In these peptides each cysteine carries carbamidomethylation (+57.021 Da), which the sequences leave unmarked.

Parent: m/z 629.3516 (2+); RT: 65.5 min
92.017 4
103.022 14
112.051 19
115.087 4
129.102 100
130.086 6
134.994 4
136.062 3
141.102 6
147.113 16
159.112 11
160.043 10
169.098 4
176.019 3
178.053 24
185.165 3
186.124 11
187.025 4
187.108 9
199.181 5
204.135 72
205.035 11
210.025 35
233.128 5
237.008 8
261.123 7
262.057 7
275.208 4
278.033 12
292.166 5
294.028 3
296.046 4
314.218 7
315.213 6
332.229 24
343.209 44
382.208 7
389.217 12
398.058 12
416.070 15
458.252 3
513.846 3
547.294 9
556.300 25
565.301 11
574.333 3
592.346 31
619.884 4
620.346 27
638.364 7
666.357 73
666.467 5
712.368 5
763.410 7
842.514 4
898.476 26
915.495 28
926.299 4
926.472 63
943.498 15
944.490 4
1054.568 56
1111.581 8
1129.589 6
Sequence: SVRPPEPYKGK (very strong)
PTMs: none
Chemical formula: C57H92N16O16
Theoretical neutral mass: 1256.6877 Da
Share of listed intensity explained: 73%
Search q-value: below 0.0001
Protein match: Large ribosomal subunit protein uL6 (rplF, Q99S36)
Residues: 150-160
Order not fixed by the main ion series: S1-V2, P4-E6
Assigned peaks:
ion	m/z
y1	147.113
y2	204.135
y3	332.229
y5	592.346
y8	915.495
y8^2	458.252
b2	187.108
b3	343.209
b6	666.357
b7	763.410
b7^2	382.208
b8	926.472
b9	1054.568
b10	1111.581
b10^2	556.300
y1-H2O	129.102
y1-NH3	130.086
y2-H2O	186.124
y3-H2O	314.218
y8-NH3	898.476
b2-H2O	169.098
b10-H2O^2	547.294
a2	159.112
a3	315.213
a6	638.364
p-H2O^2	620.346
int. PY-CO	233.128
int. PY	261.123
int. YK	292.166
int. PYK	389.217
int. PPEPYK	712.368

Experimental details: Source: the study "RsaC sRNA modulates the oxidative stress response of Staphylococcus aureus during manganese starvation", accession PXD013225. Biological source: Staphylococcus aureus. Cleaved with trypsin.